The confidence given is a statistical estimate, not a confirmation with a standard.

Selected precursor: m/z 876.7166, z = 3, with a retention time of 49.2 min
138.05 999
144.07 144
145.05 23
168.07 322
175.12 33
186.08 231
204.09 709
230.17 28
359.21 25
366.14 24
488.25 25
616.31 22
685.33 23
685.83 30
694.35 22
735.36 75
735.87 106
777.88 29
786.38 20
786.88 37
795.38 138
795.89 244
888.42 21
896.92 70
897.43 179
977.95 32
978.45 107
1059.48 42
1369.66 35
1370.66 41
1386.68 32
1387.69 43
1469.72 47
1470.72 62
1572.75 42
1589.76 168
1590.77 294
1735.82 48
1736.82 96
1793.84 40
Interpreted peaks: 175.12 [y1 +R], 359.21 [b1 +(+229.16)-E], 488.25 [b2 +E], 616.31 [b3 +Q], 138.05 [HexNAc fragment], 144.07 [HexNAc fragment], 168.07 [HexNAc-2H2O], 186.08 [HexNAc-H2O], 204.09 [HexNAc], 366.14 [HexHexNAc], 795.38 [Y1^2], 896.92 [Y2^2], 977.95 [Y3^2], 1386.68 [Y0], 1589.76 [Y1], 1735.82 [Y1+Fuc], 230.17 [whole tag], 795.89 [Y1^2 13C], 1387.69 [Y0 13C], 1590.77 [Y1 13C], 1736.82 [Y1+Fuc 13C]
Candidates:
* (+229.16)-EEQFN(+1241.45)STFR, probability 90%
Monoisotopic mass: 2627.1323 Da
Mass error: -1.7 ppm
Share of listed intensity explained: 79%
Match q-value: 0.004
Source protein: Immunoglobulin heavy constant gamma 2 (IGHG2, P01859)
Location: 172-180
Species: Homo sapiens
Order not shown by the fragments: F4-F8

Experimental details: Derived from Homo sapiens. The sample: strain: HEK293; material: cell lysate; treatment: anti-myc co-immunoprecipitation (PMP22 bait); extract: anti-myc immunoprecipitate; method: TMT 6-plex, MudPIT LC-MS/MS. Protein digestion was performed with trypsin. MS/MS fragmentation: HCD.